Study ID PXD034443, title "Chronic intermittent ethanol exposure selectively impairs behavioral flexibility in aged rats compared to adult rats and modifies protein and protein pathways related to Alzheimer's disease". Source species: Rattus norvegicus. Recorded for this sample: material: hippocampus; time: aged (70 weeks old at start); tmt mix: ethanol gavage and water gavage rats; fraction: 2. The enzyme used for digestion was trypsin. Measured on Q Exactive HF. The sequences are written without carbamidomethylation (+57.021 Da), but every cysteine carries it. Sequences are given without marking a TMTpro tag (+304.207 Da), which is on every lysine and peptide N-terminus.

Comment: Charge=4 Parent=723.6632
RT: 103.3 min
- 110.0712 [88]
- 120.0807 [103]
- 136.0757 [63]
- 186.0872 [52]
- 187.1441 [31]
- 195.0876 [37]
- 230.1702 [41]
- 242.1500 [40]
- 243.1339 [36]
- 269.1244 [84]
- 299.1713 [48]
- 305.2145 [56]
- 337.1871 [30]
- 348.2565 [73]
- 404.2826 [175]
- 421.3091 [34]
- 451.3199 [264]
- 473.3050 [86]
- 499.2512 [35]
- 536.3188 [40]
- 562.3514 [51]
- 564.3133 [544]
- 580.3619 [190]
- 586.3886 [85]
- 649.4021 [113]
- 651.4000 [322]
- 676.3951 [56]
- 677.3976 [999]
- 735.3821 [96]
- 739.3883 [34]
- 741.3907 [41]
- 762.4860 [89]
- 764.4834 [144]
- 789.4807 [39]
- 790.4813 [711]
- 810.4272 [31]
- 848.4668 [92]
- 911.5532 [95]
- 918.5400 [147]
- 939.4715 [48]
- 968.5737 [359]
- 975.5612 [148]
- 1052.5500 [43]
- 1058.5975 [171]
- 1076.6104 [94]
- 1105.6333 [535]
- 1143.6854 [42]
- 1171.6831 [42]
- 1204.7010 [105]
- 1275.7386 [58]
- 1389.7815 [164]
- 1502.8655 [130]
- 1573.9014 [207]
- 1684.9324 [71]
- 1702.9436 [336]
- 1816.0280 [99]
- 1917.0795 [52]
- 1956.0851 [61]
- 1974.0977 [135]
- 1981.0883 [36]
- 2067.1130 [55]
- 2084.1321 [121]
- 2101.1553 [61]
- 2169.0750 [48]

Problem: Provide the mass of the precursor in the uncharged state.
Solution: That works out to 2890.624 Da: (m/z − 1.00728) × 4.

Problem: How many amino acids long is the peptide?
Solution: 21 residues long.

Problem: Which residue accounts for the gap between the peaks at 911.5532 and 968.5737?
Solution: A gap of 57.0205 fits glycine (G), residue mass 57.0215.

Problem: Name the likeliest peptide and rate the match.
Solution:
- VCLIQGTIEALNAVHGFIAEK - 99%

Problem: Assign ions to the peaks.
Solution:
  451.3199 y1+
  580.3619 y2+
  651.4000 y3+
  764.4834 y4+
  911.5532 y5+
  968.5737 y6+
  1105.6333 y7+
  1204.7010 y8+
  1275.7386 y9+
  1573.9014 y12+
  1702.9436 y13+
  1816.0280 y14+
  1917.0795 y15+
  1974.0977 y16+
  404.2826 b1+
  564.3133 b2+
  677.3976 b3+
  790.4813 b4+
  918.5400 b5+
  975.5612 b6+
  1076.6104 b7+
  1389.7815 b10+
  1502.8655 b11+
  1981.0883 b16+
  562.3514 y2-H2O+
  1684.9324 y13-H2O+
  1956.0851 y16-H2O+
  2084.1321 y17-H2O+
  1058.5975 b7-H2O+
  1171.6831 b8-H2O+
  536.3188 a2+
  649.4021 a3+
  762.4860 a4+
  186.0872 internal QG
  195.0876 internal HG
  242.1500 internal IQ
  243.1339 internal IE
  299.1713 internal IQG
  110.0712 immonium H
  120.0807 immonium F
  305.2145 cleaved tag

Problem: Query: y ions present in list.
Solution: y1, y2, y3, y4, y5, y6, y7, y8, y9, y12, y13, y14, y15 and y16.

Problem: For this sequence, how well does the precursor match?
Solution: Calc. m/z 723.6632, error 0.0 ppm.